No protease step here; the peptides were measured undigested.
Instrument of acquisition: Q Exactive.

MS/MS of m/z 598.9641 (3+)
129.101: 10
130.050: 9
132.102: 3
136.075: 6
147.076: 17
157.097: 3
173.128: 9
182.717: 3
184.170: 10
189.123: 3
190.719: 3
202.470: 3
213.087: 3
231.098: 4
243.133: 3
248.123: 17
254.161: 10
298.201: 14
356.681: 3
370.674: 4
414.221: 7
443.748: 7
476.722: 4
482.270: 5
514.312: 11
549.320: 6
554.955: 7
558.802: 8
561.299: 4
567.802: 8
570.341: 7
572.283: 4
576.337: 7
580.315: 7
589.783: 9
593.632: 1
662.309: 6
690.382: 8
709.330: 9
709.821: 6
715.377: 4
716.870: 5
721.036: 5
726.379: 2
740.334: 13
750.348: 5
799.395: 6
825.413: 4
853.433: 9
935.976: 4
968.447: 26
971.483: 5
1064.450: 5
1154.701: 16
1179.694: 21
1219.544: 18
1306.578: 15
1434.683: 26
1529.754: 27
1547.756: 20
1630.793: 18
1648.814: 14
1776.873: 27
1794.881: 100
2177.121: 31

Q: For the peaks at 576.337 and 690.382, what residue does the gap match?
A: The distance between the peaks is 114.045, which fits the residue mass of asparagine (N), 114.043.

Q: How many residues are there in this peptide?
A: Its length is 15 residues.

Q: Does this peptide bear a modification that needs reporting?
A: No modification to report.

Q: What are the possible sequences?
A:
#1 DGRTFYIDHNSKITQ (confidence 99%)

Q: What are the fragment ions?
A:
y1 +Q	147.076
y2 +T	248.123
y5 +SKI	576.337
y6 +N	690.382
y7^2 +H	414.221
b6	740.334
b6^2	370.674
b7 +I	853.433
b8 +D	968.447
b10 +HN	1219.544
b11 +S	1306.578
b12 +K	1434.683
b13 +I	1547.756
b14 +T	1648.814
y1-NH3	130.050
y2-NH3	231.098
b12-NH3^2	709.330
b13-H2O	1529.754
b14-H2O	1630.793
parent	1794.881
imm. Y	136.075

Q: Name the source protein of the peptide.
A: E3 ubiquitin-protein ligase NEDD4-like (NEDD4L, Q96PU5), residues 561 to 575.

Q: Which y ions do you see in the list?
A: y1, y2, y5, y6 and y7.

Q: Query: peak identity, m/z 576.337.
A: Peak m/z 576.337 -> y5: the last 5 residues (SKITQ), charge 1+.

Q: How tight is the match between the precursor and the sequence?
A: Since the calculated m/z is 598.9638, the error works out to +0.5 ppm.